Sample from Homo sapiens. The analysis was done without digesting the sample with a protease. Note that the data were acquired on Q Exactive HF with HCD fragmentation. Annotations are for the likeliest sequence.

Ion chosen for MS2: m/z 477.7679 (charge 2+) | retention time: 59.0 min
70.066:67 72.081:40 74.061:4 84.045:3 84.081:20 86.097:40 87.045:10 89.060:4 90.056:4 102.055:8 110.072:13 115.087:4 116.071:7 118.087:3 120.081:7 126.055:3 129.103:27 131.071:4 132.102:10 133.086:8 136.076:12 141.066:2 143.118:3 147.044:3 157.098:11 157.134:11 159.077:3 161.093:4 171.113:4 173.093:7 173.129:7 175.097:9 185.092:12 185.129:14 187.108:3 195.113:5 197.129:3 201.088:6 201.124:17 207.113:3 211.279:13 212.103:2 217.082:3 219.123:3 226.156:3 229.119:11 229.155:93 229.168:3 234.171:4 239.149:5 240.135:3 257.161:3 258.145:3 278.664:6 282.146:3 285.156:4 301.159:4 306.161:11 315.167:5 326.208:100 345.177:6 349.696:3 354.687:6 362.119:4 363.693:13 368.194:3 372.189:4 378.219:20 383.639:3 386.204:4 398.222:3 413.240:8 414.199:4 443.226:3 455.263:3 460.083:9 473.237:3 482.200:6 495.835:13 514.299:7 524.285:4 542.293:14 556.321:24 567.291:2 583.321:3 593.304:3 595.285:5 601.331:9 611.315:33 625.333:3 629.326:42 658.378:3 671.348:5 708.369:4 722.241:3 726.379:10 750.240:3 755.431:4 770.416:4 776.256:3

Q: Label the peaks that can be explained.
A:
70.066 → P immonium
72.081 → V immonium
84.045 → E-H2O immonium
84.081 → K-NH3 immonium
86.097 → L/I immonium
102.055 → E immonium
129.103 → int GV-CO
132.102 → y1
157.098 → int GV
185.092 → int SP
187.108 → int VS
195.113 → int PP
229.155 → y2
240.135 → b2-H2O
258.145 → b2
282.146 → int SPP
285.156 → int GAGV
306.161 → b7-H2O^2
315.167 → b3
326.208 → y3
354.687 → b8-H2O^2
363.693 → b8^2
368.194 → b4-H2O
386.204 → b4
413.240 → y4
443.226 → b5
514.299 → a6
524.285 → b6-H2O
542.293 → b6
601.331 → a7
611.315 → b7-H2O
629.326 → b7
708.369 → b8-H2O
726.379 → b8

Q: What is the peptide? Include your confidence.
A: {"KEGAGVSPPL": "99%"}